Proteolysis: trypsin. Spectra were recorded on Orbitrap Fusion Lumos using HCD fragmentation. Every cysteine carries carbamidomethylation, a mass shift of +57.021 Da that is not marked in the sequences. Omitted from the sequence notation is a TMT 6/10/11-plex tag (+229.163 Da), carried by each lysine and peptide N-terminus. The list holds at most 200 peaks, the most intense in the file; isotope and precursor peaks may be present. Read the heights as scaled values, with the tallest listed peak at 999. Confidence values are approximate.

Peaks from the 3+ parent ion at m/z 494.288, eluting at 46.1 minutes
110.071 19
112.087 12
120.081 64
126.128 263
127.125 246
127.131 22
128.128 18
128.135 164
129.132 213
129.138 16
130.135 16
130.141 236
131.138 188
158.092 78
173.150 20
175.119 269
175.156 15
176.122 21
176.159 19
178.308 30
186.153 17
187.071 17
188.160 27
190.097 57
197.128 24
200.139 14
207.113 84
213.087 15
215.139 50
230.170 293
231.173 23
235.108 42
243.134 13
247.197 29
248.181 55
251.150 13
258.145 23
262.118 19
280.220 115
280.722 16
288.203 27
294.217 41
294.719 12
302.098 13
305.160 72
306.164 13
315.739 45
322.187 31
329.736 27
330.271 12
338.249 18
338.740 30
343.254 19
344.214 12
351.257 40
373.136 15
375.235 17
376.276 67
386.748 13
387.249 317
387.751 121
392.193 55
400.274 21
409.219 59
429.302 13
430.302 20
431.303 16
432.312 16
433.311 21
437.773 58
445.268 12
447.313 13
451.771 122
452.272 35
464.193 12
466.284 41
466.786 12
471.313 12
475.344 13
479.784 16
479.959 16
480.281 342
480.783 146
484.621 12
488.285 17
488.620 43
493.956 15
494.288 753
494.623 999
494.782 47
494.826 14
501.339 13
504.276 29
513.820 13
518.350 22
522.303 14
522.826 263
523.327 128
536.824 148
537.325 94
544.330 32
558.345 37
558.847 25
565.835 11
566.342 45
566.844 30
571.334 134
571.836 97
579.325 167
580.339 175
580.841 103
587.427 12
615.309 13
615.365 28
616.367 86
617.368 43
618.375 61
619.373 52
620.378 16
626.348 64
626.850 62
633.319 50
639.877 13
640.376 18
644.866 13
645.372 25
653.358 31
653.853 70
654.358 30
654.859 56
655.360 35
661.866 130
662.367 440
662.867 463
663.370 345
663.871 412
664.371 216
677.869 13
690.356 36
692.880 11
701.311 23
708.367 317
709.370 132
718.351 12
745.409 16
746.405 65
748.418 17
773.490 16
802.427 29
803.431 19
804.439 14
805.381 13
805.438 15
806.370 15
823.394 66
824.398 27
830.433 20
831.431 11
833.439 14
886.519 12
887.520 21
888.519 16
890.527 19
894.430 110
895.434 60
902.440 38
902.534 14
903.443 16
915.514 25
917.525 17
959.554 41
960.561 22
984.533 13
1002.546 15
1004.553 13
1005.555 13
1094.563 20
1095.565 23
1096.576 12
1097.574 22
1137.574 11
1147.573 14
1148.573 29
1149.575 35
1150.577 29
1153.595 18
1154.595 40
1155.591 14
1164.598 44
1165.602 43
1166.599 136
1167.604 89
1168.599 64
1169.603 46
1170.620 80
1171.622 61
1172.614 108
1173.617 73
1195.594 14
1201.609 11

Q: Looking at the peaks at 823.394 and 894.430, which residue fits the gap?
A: The residue matching the gap of 71.036 is alanine (A), residue mass 71.037.

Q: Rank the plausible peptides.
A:
1) KADEGISFR (99%)

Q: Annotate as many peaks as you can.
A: precursor+++ 13C at 494.623 | precursor+++ at 494.288 | b5++ at 480.281 | y6 at 708.367 | b3++ at 387.249 | tag ion at 230.170 | y1 at 175.119 | tag reporter at 126.128 | tag reporter at 127.125 | tag reporter at 130.141 | tag reporter at 129.132 | tag reporter at 131.138 | b7++ at 580.339 | y5 at 579.325 | tag reporter at 128.135 | b6++ at 536.824 | b5++ 13C at 480.783 | b7-H2O++ at 571.334 | y6 13C at 709.370 | b4++ at 451.771 | b3++ 13C at 387.751 | y8 at 894.430 | b7++ 13C at 580.841 | b7-H2O++ 13C at 571.836 | b6++ 13C at 537.325 | int SF-CO at 207.113 | y1-NH3 at 158.092 | y2-NH3 at 305.160 | y7 at 823.394 | immonium F at 120.081 | y8 13C at 895.434 | y3 at 409.219 | y3-NH3 at 392.193 | int SF at 235.108 | b5 at 959.554 | b1++ at 294.217 | y6-H2O at 690.356 | b4++ 13C at 452.272 | y2 at 322.187 | b2++ at 329.736 | y7 13C at 824.398 | int GIS at 258.145 | tag ion 13C at 231.173 | tag reporter at 127.131 | b5 13C at 960.561 | y1 13C at 176.122 | tag reporter at 128.128 | precursor-H2O+++ at 488.285 | int AD at 187.071 | tag reporter at 129.138 | tag reporter at 130.135 | b3 at 773.490 | y7-NH3 at 806.370 | int ADEG at 373.136 | y4 at 522.303 | b4 at 902.534 | y2-NH3 13C at 306.164 | y7-H2O at 805.381 | int DEG at 302.098 | b8-H2O++ at 644.866 | b1++ 13C at 294.719 | immonium R-NH3 at 112.087 | b1 at 587.427

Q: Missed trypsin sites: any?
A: The missed-cleavage count is 1, with no cut after K1.

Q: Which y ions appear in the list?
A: y1, y2, y3, y4, y5, y6, y7 and y8.

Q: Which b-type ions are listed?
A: b1, b2, b3, b4, b5, b6 and b7.

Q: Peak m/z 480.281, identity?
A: Peak at m/z 480.281, assigned b5++: the first 5 residues (KADEG), charge 2+.